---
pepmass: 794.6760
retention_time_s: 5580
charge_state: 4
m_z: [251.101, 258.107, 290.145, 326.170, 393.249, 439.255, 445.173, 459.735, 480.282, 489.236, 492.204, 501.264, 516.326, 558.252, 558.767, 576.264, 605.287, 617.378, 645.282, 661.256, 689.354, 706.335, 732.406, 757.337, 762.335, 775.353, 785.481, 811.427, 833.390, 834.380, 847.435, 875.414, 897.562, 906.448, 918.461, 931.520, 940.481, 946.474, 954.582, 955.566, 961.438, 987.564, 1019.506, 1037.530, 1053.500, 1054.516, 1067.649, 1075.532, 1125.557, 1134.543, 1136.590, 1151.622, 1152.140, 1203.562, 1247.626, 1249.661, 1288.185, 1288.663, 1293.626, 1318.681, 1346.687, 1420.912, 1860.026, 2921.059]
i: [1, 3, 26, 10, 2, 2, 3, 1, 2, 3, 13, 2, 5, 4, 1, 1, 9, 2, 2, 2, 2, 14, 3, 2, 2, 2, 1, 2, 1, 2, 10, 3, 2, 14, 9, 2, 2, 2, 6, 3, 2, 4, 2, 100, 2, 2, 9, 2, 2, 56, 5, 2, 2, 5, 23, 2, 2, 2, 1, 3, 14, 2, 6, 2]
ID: IPIDYSWAQELGLIRKPAAFISTISDDR (prob. 0.90)
Modified residues: none; Chemical formula: C145H227N37O43; Precursor mass error: +1.1 ppm; Species: Sordaria macrospora; Stretches of unproven order: I1-D4, Y5-S6, Q9-E10, G12-F20, I21-S22, S25-D26, D27-R28
Interpreted peaks: 290.15 [y2] | 326.17 [int(PID)] | 439.26 [b4] | 489.24 [int(PIDY)] | 492.20 [y4] | 576.26 [int(PIDYS)] | 605.29 [y5] | 689.35 [b6] | 706.34 [y6] | 775.35 [y7-H2O] | 847.44 [a7] | 875.41 [b7] | 906.45 [y8] | 946.47 [b8] | 1203.56 [b10] | 1860.03 [y17]

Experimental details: The sample comes from Sordaria macrospora. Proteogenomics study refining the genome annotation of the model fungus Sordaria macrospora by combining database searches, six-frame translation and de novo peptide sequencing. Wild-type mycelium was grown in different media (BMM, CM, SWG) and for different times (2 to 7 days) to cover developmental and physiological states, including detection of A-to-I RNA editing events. Sample details: strain: R19027 (wild type); genotype: wild type; genome: PRJNA391581; material: mycelium; time: 7 days; medium: BMM liquid medium; method: trypsin digestion, pH 8. Proteins were subjected to digestion with trypsin.